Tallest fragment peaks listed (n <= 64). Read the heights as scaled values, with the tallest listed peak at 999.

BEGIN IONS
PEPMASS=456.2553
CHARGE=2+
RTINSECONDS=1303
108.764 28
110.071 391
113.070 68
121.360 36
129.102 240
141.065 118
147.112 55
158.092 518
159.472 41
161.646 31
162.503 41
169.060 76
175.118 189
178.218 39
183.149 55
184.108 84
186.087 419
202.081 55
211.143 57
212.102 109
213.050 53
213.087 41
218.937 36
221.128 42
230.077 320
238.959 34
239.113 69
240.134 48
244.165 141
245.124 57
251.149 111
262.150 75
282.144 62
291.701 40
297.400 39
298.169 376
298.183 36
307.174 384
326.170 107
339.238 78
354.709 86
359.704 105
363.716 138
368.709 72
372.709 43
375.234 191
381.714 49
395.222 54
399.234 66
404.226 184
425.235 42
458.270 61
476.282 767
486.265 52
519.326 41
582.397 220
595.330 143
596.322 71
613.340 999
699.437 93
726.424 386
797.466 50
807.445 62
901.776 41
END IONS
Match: NALHTLSR
Assignment confidence: 99%
PTMs: none | Elemental formula: C38H66N14O12 | Matched intensity: 64% | Backbone bonds with an ion: 7 of 7 | Precursor neutral mass: 910.496 Da
Marked peaks:
m/z 110.071: H immonium
m/z 158.092: a2
m/z 169.060: b2-NH3
m/z 175.118: y1
m/z 186.087: b2
m/z 239.113: int(HT)
m/z 245.124: y2-NH3
m/z 251.149: int(LH)
m/z 262.150: y2
m/z 282.144: b3-NH3
m/z 298.169: y5-H2O++
m/z 307.174: y5++
m/z 354.709: y6-H2O++
m/z 363.716: y6++
m/z 375.234: y3
m/z 399.234: y7++
m/z 458.270: y4-H2O
m/z 476.282: y4
m/z 595.330: y5-H2O
m/z 613.340: y5
m/z 726.424: y6
m/z 797.466: y7

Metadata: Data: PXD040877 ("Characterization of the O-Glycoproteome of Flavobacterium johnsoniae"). Species: Flavobacterium johnsoniae UW101. Recorded for this sample: strain: UW101; extract: SDS-PAGE gel bands, trypsin digest. enzyme=trypsin. Source instrument: Orbitrap Fusion Lumos.